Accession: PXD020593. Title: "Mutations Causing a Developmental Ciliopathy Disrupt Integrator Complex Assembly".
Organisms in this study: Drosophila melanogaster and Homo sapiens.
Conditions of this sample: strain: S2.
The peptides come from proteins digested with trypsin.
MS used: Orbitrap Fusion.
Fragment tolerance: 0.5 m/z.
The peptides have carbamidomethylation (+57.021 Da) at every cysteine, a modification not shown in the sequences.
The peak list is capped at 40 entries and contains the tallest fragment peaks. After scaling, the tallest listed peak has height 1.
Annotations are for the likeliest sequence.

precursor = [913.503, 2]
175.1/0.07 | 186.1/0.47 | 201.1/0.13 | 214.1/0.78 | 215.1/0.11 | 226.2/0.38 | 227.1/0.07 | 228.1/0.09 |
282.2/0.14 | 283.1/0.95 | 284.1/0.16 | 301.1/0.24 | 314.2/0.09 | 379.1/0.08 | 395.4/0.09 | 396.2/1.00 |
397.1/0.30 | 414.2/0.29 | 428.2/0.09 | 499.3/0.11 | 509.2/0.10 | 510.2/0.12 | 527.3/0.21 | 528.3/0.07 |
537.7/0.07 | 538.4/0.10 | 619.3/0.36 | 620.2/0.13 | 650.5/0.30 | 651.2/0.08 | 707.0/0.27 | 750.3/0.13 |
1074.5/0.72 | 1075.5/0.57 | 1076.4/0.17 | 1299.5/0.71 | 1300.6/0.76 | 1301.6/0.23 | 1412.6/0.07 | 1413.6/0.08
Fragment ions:
y1+ 175.1
a2+ 186.1
b2+ 214.1
b3-H2O+ 283.1
b3+ 301.1
b4-H2O+ 396.2
b4-H2O+ 13C 397.1
b4+ 414.2
a5+ 499.3
b5-H2O+ 509.2
b5-NH3+ 510.2
b5+ 527.3
b5+ 13C 528.3
y9++ 537.7
y5+ 619.3
y5+ 13C 620.2
y11++ 650.5
y12++ 707.0
y6+ 750.3
y9+ 1074.5
y9+ 13C 1075.5
y11+ 1299.5
y12+ 1412.6
Proposed sequence: NVSILPQPNLMPSFIR [near certain]
Formula: C83H136N22O22S; Cleavages seen: 8 of 15; Source protein: Eukaryotic translation initiation factor 4G1, isoform B (eIF4G1, A8DZ29); Precursor neutral mass: 1824.991 Da; Stretches of unproven order: N1-V2, P6-Q7, P8-L10, P12-I15